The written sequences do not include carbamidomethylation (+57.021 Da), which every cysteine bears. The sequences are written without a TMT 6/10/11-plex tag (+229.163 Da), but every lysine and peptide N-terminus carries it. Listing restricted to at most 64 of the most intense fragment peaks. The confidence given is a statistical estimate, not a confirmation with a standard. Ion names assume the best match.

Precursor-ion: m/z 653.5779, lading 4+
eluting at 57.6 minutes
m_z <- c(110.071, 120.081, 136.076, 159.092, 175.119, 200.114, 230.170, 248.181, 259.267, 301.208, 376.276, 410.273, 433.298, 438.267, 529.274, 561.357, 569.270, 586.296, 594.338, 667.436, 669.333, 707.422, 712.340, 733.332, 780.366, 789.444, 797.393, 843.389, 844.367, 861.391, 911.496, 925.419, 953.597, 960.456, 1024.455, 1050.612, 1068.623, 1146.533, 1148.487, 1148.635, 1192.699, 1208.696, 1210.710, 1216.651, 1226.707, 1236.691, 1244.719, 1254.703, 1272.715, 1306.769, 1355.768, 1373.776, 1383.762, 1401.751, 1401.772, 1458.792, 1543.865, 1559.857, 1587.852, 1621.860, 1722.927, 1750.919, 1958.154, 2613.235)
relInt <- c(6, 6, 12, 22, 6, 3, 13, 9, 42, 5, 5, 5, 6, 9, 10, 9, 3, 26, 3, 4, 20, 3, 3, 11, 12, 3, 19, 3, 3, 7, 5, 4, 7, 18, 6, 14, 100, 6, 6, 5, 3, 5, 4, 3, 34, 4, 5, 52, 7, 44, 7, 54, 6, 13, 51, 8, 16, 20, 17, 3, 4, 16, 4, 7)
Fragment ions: 175.119: y_1, 529.274: y_4, 586.296: y_5, 733.332: y_6, 861.391: y_7, 1024.455: y_8, 301.208: b_1, 438.267: b_2, 953.597: b_5, 1068.623: b_6, 1254.703: b_7, 1401.772: b_8, 1587.852: b_9, 1750.919: b_10, 569.270: y_5-NH3, 669.333: y_6-CH4SO, 797.393: y_7-CH4SO, 844.367: y_7-NH3, 960.456: y_8-CH4SO, 1146.533: y_9-CH4SO, 1050.612: b_6-H2O, 1236.691: b_7-H2O, 1383.762: b_8-H2O, 410.273: a_2, 1226.707: a_7, 1373.776: a_8, 1559.857: a_9, 1722.927: a_10, 110.071: imm H, 120.081: imm F, 136.076: imm Y, 159.092: imm W, 230.170: intact tag
Best match: AHTGKDWFWYQM(ox)GPQER
Est. probability: 0.99
Other candidates: none found
PTMs: oxidation on M12; Formula: C114[13C]8H173N29[15N]2O31S; Calculated mass: 2610.2844 Da; Matched intensity: 70%; Cleavages seen: 12 of 16; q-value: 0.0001; Protein: Magnesium transport protein CorA (corA, P40948); Neutral mass: 2610.282 Da; Stretches of unproven order: T3-K5, P14-E16

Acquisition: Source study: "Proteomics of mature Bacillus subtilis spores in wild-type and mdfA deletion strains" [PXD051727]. The sample comes from Bacillus subtilis PY79. Sample details: strain: PY79; material: mature spores; extract: high pH reversed-phase peptide fraction; fraction: 6. The digestion used trypsin. Instrument = Orbitrap Fusion.